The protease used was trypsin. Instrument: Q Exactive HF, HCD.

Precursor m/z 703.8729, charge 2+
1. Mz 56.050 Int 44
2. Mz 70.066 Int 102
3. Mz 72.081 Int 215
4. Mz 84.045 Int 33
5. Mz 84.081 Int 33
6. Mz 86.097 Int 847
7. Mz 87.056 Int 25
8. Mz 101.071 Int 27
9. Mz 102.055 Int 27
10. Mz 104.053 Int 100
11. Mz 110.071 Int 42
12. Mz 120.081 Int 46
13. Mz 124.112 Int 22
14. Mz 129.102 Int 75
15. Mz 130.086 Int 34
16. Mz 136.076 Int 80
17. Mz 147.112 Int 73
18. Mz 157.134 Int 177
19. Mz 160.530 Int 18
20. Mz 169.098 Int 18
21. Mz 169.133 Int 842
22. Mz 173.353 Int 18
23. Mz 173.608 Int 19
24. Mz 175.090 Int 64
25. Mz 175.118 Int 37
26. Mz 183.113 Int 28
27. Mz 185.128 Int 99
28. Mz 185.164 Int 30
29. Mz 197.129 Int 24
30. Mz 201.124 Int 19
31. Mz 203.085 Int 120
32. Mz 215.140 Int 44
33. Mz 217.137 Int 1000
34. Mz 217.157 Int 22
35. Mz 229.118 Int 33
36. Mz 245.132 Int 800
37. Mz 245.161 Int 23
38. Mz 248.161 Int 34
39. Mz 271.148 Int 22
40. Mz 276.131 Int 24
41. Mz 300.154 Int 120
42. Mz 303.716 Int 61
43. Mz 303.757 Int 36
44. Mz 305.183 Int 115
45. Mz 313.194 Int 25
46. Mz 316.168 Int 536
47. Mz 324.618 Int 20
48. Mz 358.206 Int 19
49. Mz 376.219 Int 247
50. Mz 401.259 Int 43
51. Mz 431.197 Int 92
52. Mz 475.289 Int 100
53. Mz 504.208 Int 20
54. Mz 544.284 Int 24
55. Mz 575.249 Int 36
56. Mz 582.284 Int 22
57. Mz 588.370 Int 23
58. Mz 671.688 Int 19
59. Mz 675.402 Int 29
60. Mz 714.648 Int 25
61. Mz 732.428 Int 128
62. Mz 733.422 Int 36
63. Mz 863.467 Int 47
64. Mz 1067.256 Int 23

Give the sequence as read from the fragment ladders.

The precursor at m/z 703.8729, charge 2+, has a neutral mass of 1405.731 Da.

Reading from the C-terminal end, the y series starts at water plus a proton (19.018):
y1 147.112: +128.094 = K
y2 248.161: +101.049 = T
y3 305.183: +57.022 = G
y4 376.219: +71.036 = A
y5 475.289: +99.070 = V
y6 588.370: +113.081 = L/I
y7 675.402: +87.032 = S
y8 732.428: +57.026 = G
y9 863.467: +131.039 = M
Subtracting the last y ion from MH+: 543.27 = a stretch that the mass alone does not identify

The b ladder begins at 1.007 (a proton) and is read from the N-terminus:
b2 245.132: +244.125 = perhaps F + P, or L/I + M (order unknown)
b3 316.168: +71.036 = A
b5 544.284: +228.116 = perhaps D + L/I, or E + V (order unknown)

Result: [244.125 Da]A[228.116 Da]MGSLVAGTK, incomplete where a mass is shown. I and L are not distinguished.

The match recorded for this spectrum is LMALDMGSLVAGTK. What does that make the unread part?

LM weighs 244.125, for the gap of 244.125.
LD weighs 228.111, for the gap of 228.116.
The peptide's calculated mass is 1405.731 Da.

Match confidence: confident, 99%
Fragment annotation: y(1) (147.112) | y(2) (248.161) | y(3) (305.183) | y(4) (376.219) | y(5) (475.289) | y(6) (588.370) | y(7) (675.402) | y(8) (732.428) | y(9) (863.467) | b(2) (245.132) | b(3) (316.168) | b(5) (544.284) | y(1)-H2O (129.102) | y(1)-NH3 (130.086) | y(4)-H2O (358.206) | a(2) (217.137) | internal AL-CO (157.134) | internal MA-CO (175.090) | internal SL-H2O (183.113) | internal AL (185.128) | internal SL (201.124) | internal MA (203.085) | internal LD (229.118) | internal ALD (300.154) | internal MALD (431.197) | imm. V (72.081) | imm. K-NH3 (84.081) | imm. L/I (86.097) | imm. M (104.053)